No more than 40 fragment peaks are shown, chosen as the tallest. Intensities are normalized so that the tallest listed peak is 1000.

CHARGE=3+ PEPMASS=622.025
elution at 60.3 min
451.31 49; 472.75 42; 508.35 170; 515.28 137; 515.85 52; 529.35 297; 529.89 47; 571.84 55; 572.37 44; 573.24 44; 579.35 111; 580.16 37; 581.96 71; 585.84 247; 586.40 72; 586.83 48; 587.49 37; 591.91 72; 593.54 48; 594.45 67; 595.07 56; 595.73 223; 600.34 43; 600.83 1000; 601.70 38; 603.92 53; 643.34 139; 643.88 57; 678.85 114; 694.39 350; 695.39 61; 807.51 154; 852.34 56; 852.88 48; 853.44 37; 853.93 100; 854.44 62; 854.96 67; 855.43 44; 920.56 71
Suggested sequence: [TMTpro]-NIGIM[Oxidation]AHIDAGK[TMTpro]
Chance of being right: 0.99
Modifications: a TMTpro tag on the N-terminus, oxidation on M5 and a TMTpro tag on K12
Molecular formula: C69[13C]14H140N18[15N]4O23S
Bond coverage: 7 of 11
Source protein: Elongation factor G (fusA, A0ABY3WDV1)
Precursor neutral mass: 1863.053 Da
Ions assigned: y(4) (694.39), b(7)^2+ (529.35), b(8)^2+ (585.84), y(2) (508.35), y(5) (807.51), b(9)^2+ (643.34), b(2)-17 (515.28), b(10)^2+ (678.85), y(3) (579.35), y(8)^2+ (581.96), b(6) (920.56), y(4) isotope (695.39), y(1) (451.31), b(3)-17 (572.37), y(6)^2+ (472.75), y(3) isotope (580.16)

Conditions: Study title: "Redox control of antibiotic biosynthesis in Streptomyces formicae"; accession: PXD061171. The sample is from Streptomyces formicae. The sample: material: whole-cell biomass; medium: SFM agar; time: 5 days growth. The digestion used trypsin. Spectra from Orbitrap Eclipse, fragmentation method CID. Fragments were measured at unit resolution, so match them within 0.5 m/z.